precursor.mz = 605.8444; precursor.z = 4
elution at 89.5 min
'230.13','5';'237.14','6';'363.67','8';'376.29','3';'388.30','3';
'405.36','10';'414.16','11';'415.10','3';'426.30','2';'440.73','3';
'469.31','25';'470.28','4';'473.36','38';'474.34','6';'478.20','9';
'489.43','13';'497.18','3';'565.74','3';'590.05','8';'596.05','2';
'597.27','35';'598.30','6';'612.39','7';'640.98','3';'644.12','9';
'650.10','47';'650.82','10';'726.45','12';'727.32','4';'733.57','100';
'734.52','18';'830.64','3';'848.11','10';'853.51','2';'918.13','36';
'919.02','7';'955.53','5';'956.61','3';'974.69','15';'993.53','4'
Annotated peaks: 733.57: y11 2+, 473.36: y2, 918.13: b15 2+, 974.69: b16 2+, 489.43: y11 3+, 726.45: b5, 414.16: y9 3+ or b6 2+, 848.11: y13 2+, 478.20: b7 2+, 474.34: y2 13C, 237.14: y2 2+, 955.53: b7, 727.32: b5 13C, 376.29: y1, 388.30: b2, 956.61: b7 13C, 853.51: b14 2+
Ranked matches:
#1 [TMT6plex]-SAPIQTQPEARPEAELPK[TMT6plex]	near certain
Elemental formula: C101[13C]8H180N26[15N]2O33 | Share of listed intensity explained: 55% | Backbone bonds with an ion: 7 of 17 | Protein: Protein AHNAK2 (AHNAK2, Q8IVF2) | Protein positions: 5672-5689 | Residues whose order the peaks leave open: S1-A2, P3-Q5, T6-Q7, P8-A14

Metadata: The sample material stems from Homo sapiens. Protein cleavage by trypsin. Measured on Orbitrap Fusion (CID). Fragments were measured at unit resolution, so match them within 0.5 m/z.